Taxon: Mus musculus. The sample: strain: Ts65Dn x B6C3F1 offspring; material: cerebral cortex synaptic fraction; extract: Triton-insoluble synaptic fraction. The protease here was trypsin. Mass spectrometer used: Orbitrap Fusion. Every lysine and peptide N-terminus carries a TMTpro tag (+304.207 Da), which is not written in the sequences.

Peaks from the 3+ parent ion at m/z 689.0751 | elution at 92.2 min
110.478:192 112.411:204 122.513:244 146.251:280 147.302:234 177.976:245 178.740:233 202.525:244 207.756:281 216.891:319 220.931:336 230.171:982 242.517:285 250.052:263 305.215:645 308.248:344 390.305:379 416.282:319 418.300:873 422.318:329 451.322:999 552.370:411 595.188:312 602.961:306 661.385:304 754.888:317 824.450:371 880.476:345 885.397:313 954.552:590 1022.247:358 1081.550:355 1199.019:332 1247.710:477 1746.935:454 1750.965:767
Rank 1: LQDYEQKTK (prob. 0.99)
Mods: only the fixed ones; Backbone bonds with an ion: 6 of 8; Species: Mus musculus; Residues whose order the peaks leave open: Q2-D3, E5-Q6
Marked peaks:
ion	m/z
y1 +K	451.32
y2 +T	552.37
b1 +L	418.30
b3 +QD	661.39
b4 +Y	824.45
b6 +EQ	1081.55
a1	390.31
cleaved tag	305.22